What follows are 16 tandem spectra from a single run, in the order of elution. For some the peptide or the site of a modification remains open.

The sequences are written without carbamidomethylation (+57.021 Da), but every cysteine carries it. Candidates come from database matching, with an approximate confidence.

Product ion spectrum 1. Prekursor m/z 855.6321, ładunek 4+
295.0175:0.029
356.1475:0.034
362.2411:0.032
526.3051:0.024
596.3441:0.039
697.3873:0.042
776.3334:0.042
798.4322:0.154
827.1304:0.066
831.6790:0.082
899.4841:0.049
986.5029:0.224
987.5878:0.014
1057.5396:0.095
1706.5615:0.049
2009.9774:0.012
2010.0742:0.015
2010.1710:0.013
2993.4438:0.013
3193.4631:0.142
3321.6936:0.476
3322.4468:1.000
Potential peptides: none found

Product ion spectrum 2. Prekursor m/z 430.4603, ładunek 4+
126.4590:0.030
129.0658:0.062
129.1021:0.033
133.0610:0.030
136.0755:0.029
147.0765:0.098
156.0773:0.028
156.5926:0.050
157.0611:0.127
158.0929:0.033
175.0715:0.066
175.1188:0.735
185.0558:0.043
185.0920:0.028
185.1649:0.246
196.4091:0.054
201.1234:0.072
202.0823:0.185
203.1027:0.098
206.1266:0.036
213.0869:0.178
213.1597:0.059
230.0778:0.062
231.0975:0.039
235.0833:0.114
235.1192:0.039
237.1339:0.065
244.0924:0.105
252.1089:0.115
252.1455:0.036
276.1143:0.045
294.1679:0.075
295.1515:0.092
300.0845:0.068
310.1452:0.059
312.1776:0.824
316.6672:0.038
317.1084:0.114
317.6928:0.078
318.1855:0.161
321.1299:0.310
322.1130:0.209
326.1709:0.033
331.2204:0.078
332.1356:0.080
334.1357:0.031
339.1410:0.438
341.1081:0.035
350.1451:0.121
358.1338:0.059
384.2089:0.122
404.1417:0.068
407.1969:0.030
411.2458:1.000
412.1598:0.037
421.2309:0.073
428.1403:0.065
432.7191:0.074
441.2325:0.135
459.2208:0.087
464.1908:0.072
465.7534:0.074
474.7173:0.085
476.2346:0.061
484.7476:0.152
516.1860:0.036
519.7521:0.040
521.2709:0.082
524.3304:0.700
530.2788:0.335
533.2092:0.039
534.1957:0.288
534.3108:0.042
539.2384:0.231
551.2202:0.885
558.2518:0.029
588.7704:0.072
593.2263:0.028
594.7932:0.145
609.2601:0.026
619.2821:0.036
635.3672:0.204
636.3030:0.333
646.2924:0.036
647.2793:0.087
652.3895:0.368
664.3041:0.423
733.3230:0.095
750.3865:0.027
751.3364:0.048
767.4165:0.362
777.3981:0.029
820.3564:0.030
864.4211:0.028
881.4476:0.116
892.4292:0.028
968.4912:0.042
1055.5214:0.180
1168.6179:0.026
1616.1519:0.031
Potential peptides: none found

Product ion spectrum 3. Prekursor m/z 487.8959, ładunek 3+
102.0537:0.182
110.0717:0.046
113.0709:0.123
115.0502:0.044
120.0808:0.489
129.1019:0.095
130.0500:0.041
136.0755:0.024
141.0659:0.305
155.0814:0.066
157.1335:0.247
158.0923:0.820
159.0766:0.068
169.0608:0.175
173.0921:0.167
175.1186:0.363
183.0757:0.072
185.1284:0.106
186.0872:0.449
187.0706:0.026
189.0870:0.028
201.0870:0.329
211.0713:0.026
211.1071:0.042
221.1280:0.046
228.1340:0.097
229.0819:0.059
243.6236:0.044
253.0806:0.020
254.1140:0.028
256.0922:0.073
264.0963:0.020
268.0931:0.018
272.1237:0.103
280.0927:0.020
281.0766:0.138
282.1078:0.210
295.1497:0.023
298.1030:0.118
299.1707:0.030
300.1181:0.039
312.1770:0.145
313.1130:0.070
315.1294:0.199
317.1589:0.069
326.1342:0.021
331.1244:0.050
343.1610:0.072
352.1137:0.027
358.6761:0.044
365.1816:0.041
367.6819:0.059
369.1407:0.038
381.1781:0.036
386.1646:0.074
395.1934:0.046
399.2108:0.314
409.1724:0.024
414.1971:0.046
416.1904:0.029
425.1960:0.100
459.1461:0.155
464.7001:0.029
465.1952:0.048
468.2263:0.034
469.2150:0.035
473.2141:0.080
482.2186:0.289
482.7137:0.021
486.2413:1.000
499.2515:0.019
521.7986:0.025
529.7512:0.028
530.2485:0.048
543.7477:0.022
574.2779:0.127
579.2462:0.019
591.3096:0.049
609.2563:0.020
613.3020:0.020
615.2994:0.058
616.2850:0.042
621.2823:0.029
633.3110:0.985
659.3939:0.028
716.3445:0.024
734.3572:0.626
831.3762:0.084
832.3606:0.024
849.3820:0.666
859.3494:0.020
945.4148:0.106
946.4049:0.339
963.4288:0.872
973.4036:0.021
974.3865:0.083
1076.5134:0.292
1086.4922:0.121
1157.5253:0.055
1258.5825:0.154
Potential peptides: no confident match

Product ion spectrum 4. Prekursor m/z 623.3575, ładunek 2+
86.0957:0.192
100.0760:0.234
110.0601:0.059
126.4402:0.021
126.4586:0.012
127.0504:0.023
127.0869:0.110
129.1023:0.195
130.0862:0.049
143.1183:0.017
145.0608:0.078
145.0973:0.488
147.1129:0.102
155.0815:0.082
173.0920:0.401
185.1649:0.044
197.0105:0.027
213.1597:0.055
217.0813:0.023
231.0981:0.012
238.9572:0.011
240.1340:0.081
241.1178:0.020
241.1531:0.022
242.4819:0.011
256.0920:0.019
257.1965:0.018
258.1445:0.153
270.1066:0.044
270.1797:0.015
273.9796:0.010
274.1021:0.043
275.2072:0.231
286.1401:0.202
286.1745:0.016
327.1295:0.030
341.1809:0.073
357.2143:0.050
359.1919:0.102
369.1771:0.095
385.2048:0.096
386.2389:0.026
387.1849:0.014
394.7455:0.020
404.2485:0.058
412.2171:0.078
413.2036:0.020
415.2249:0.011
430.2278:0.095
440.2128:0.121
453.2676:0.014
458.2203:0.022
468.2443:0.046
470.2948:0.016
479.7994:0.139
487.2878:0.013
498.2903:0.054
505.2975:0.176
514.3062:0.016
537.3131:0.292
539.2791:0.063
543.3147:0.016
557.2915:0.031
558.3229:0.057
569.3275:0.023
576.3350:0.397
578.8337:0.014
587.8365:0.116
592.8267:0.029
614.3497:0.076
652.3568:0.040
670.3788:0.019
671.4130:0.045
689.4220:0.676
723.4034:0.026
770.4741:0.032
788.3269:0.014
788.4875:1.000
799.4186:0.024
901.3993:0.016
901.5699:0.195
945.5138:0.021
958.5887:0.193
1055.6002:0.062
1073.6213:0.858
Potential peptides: unidentified

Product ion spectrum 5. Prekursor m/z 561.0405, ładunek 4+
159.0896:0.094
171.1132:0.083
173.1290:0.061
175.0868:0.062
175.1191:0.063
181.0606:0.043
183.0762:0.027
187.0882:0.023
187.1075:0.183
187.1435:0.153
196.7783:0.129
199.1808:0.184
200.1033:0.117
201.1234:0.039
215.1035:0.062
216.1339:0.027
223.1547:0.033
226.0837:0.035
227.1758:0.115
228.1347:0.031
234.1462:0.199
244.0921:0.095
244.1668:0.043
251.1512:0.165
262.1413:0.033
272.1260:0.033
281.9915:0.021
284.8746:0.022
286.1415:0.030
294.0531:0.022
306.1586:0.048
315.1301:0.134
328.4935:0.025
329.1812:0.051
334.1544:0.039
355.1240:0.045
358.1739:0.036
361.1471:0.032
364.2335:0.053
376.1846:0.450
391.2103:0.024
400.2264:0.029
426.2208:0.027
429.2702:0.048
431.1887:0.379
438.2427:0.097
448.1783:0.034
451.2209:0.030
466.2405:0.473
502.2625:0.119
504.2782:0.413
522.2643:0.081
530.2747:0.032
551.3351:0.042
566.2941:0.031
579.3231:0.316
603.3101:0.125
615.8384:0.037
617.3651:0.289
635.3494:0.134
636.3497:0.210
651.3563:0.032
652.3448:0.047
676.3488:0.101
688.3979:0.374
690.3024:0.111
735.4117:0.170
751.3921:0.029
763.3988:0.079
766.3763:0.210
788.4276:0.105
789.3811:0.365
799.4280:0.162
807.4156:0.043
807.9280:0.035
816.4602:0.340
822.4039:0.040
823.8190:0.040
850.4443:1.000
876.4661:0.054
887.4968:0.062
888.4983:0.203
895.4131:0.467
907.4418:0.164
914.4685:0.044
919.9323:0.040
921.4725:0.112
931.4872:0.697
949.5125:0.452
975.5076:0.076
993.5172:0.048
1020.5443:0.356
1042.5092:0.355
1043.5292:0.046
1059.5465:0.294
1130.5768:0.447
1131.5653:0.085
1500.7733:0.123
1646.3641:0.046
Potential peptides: unknown

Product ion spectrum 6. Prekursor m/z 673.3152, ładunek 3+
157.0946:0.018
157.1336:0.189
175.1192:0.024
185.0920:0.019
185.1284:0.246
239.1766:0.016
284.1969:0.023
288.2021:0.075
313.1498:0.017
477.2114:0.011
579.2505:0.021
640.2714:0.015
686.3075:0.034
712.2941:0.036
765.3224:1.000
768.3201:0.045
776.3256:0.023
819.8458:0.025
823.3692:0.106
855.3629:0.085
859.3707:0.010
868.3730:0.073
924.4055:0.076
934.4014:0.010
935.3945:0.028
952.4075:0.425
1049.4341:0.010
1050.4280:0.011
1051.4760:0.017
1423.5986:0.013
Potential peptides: none found

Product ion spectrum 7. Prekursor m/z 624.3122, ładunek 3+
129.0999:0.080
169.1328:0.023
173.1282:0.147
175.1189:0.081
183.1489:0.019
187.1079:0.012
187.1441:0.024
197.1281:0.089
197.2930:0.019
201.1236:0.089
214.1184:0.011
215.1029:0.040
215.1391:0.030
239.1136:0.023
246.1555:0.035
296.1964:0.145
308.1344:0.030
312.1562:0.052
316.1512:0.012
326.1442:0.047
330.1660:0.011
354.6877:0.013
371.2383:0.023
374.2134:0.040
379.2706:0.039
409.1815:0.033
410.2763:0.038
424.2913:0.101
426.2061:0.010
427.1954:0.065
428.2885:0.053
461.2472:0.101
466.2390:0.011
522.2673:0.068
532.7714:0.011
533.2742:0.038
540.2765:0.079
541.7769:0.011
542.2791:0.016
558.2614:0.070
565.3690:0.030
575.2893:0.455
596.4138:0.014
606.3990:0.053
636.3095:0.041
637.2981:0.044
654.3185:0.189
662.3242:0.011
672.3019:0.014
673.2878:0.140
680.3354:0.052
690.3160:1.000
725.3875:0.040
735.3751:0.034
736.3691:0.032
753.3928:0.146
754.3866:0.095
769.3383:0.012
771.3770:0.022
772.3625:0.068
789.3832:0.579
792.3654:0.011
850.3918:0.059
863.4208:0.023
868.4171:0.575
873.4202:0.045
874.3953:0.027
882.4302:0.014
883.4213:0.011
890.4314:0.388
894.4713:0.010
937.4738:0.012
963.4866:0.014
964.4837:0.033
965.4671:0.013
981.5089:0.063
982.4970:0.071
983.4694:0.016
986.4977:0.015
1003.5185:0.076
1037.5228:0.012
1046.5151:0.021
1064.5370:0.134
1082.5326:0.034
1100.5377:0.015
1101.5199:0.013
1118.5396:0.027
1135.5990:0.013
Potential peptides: no reliable match

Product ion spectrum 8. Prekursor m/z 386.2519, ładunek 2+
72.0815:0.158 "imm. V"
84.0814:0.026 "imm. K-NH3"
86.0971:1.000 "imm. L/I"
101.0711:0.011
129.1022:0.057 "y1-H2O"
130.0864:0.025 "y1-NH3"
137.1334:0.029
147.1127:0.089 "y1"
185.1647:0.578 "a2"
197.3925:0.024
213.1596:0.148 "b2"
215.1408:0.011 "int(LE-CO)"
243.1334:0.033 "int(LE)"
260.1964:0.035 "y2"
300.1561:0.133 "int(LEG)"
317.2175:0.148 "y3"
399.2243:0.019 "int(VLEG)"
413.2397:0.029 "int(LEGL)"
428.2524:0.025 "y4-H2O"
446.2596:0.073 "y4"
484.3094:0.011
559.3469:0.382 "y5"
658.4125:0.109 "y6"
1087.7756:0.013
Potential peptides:
1) IVLEGLK | 99%
Modifications: none
Mass error: -1.2 ppm
Intensity explained: 97%
Order taken from the database: none

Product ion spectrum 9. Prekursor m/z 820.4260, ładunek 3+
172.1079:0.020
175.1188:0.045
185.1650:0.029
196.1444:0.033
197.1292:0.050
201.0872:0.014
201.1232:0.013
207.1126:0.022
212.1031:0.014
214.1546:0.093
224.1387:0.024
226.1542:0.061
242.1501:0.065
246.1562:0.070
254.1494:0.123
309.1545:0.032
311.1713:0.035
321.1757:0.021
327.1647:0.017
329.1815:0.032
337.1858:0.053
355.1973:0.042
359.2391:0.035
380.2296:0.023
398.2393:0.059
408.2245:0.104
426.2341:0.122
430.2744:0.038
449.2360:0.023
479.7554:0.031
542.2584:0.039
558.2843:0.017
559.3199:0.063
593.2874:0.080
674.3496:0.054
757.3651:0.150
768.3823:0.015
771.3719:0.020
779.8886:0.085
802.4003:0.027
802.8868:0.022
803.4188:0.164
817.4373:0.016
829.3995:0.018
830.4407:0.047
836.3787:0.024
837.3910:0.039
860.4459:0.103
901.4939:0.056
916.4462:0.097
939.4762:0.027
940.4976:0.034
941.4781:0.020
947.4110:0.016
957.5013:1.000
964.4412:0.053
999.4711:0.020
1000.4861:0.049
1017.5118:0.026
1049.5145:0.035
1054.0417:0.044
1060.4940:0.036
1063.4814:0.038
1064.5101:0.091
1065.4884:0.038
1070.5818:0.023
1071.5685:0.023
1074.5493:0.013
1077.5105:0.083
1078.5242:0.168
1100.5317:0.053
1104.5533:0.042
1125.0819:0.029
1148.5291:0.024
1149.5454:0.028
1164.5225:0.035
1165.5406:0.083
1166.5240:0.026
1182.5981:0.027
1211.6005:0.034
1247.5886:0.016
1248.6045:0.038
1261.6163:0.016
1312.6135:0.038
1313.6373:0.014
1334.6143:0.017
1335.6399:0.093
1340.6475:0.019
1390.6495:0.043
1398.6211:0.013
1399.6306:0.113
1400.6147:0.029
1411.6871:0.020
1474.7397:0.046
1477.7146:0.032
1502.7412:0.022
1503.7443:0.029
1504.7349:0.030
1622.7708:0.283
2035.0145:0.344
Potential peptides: unassigned
Some peaks fit a peptide that may have been co-isolated: PGVTAPSGTSKYDQIPGPLGSQSSK (3+), giving 254.1494 -> b3, 321.1757 -> y3, 355.1973 -> b4, 426.2341 -> b5, 449.2360 -> y4, 593.2874 -> y6, 860.4459 -> y9, 957.5013 -> y10, 1070.5818 -> y11, 1502.7412 -> b15

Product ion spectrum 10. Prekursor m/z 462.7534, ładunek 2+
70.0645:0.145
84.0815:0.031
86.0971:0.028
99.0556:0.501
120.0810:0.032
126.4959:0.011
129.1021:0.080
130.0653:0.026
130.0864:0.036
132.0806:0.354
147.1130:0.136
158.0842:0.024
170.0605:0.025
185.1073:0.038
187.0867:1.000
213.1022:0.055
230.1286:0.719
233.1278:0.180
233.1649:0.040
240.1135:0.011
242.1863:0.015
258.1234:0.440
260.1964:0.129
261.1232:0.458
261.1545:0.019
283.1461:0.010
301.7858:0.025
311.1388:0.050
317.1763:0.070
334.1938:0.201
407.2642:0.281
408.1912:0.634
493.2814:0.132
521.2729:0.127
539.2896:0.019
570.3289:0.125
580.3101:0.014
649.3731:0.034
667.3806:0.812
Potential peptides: no confident match

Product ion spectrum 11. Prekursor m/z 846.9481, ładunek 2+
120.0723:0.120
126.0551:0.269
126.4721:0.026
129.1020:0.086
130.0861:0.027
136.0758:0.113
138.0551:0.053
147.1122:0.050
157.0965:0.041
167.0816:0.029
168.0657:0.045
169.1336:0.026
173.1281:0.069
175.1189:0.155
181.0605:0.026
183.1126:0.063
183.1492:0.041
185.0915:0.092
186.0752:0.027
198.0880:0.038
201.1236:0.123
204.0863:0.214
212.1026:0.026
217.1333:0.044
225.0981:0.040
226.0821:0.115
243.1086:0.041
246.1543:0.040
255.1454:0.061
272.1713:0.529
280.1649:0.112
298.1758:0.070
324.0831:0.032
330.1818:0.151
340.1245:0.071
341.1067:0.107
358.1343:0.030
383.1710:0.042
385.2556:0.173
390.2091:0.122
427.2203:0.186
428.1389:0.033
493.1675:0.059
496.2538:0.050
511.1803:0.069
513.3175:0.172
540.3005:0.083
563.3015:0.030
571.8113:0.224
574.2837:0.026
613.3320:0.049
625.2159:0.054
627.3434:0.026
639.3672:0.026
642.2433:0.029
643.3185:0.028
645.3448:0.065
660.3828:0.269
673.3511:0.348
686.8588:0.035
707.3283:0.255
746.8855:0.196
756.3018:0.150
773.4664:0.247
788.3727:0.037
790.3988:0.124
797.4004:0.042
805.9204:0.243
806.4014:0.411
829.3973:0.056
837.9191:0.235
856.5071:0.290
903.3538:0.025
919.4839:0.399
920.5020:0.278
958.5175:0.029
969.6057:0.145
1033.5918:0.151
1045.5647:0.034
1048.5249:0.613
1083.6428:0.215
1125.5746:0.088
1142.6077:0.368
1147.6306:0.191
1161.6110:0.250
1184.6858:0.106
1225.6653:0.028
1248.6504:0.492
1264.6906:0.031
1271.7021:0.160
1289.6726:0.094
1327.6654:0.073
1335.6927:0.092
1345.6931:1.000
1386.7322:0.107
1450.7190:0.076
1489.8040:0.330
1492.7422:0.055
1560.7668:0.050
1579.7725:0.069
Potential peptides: no reliable match

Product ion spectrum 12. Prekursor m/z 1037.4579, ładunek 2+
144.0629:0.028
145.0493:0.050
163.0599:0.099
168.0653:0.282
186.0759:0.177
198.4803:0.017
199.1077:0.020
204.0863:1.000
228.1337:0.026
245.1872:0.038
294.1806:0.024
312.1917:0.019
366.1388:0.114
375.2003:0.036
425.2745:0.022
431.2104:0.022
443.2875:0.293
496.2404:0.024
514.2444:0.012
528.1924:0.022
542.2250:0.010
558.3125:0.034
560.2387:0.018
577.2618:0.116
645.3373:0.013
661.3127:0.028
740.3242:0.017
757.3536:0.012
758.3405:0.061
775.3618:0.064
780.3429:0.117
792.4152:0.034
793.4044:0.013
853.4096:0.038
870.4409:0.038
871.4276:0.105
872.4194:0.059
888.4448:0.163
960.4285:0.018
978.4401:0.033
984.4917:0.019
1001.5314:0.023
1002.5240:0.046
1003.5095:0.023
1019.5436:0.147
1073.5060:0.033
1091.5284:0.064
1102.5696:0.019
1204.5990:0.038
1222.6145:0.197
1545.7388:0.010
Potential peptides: no peptide assigned

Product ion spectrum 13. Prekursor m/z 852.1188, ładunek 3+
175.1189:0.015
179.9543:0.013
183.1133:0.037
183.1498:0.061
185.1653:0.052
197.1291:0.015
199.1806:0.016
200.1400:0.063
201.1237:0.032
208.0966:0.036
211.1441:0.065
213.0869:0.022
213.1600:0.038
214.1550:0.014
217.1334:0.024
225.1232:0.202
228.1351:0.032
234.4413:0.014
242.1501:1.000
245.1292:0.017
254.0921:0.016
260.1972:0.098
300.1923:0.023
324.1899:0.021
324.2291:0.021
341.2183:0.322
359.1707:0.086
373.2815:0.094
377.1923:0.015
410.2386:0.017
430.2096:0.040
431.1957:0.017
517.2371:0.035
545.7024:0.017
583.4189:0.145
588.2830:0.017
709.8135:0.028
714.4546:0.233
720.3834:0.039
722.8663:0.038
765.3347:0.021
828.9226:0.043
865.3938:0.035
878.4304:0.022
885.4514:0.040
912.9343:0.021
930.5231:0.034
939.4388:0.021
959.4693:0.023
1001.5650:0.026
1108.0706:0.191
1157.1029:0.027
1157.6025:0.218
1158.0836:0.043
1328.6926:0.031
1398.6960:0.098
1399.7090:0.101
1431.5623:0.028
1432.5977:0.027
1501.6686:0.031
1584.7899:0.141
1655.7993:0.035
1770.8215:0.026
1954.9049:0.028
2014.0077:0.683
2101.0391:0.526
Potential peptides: no peptide assigned

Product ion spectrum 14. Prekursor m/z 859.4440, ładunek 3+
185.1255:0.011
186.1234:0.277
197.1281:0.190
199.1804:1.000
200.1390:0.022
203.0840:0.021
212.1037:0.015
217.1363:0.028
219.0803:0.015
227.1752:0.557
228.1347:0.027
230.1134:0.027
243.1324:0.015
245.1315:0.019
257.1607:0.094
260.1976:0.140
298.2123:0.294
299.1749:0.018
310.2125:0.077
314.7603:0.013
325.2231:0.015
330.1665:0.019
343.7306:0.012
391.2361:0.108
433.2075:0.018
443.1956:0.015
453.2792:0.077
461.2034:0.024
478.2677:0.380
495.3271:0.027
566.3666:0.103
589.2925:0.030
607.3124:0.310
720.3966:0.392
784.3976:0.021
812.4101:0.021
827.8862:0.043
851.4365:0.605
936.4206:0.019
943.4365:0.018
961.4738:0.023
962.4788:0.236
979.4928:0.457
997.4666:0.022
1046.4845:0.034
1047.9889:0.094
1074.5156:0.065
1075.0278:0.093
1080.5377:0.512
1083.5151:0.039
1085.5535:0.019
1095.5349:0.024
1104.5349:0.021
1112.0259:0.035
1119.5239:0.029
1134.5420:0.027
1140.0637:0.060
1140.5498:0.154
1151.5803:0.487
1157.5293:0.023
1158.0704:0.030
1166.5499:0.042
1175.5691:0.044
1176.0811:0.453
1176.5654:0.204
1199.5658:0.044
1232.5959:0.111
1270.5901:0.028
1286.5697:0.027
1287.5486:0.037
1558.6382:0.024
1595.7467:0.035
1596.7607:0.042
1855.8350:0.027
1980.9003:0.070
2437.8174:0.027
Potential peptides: unassigned

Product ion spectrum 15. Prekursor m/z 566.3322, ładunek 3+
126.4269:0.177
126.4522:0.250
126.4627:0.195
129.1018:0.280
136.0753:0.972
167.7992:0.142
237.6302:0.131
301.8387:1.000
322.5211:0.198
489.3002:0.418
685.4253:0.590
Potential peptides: none found

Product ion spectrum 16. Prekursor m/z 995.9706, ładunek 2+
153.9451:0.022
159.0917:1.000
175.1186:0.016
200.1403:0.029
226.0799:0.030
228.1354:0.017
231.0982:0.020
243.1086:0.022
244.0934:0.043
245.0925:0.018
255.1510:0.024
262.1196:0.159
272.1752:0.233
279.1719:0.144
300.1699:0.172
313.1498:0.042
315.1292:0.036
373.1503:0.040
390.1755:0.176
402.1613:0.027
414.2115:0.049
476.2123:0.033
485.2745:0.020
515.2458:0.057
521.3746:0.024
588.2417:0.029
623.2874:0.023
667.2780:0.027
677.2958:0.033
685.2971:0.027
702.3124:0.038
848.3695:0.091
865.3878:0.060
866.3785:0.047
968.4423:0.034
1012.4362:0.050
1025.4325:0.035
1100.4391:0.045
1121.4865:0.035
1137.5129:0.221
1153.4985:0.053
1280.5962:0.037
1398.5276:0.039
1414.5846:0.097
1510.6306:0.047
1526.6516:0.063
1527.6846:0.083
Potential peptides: unknown

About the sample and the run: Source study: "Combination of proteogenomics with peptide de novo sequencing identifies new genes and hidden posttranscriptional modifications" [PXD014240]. The sample originates from Sordaria macrospora. Sample conditions: strain: R19027 (wild type); genotype: wild type; genome: PRJNA391581; material: mycelium; time: 7 days; medium: BMM liquid medium; method: trypsin digestion, pH 8. Proteins were subjected to digestion with trypsin.